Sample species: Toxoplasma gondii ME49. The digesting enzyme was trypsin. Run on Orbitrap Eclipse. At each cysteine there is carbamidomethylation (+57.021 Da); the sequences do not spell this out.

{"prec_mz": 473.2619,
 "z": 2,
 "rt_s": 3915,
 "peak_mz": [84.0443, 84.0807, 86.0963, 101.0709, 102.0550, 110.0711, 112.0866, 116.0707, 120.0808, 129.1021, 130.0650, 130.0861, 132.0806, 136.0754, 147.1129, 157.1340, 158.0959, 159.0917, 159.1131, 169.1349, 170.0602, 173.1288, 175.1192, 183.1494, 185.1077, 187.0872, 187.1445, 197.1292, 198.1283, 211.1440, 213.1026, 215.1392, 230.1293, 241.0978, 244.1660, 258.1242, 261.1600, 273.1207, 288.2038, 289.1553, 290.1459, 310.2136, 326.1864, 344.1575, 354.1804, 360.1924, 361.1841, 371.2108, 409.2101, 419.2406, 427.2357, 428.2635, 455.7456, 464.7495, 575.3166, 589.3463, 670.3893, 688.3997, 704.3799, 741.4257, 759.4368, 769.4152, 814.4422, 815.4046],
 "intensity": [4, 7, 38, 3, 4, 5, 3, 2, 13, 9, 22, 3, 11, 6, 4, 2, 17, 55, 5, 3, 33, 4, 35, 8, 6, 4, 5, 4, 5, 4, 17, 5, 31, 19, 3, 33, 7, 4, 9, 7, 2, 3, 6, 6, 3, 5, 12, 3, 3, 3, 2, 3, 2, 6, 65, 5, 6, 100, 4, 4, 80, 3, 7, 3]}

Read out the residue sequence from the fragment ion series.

The neutral mass calculated from the precursor m/z 473.2619 and charge 2+ is 944.509 Da.

y series read C-terminus first; origin at water plus a proton (19.018):
y1 175.1192: +156.1014 = R
y2 290.1459: +115.0267 = D
y3 361.1841: +71.0382 = A
y5 575.3166: +214.1325 = a gap that could be L/I + T
y6 688.3997: +113.0831 = L/I
y7 759.4368: +71.0371 = A
Subtract the last y ion from the whole peptide (MH+): 186.08 = W

The b-ion series, read from the N-terminus, with a start of 1.007 (one proton):
b2 258.1242: +257.1169 = a gap that could be A + W, or E + Q
b3 371.2108: +113.0866 = L/I

The steps fix WAL{214.1325}ADR, where a mass stands for residues that they leave open. Leu and Ile weigh the same, so both are written L.

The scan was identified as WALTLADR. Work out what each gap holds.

214.1325 = TL (calculated 214.132)
Its calculated mass is 944.508 Da, and the precursor gives 944.509.

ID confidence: very high
Peak identities: L/I immonium = 86.10 | R-NH3 immonium = 112.09 | W immonium = 159.09 | y1 = 175.12 | internal LT-CO = 187.14 | internal LT-H2O = 197.13 | internal LT = 215.14 | a2 = 230.13 | b2 = 258.12 | y2-NH3 = 273.12 | y2 = 290.15 | y3-NH3 = 344.16 | y3 = 361.18 | b3 = 371.21 | precursor-NH3^2+ = 464.75 | y5 = 575.32 | y6-H2O = 670.39 | y6 = 688.40 | y7-H2O = 741.43 | y7 = 759.44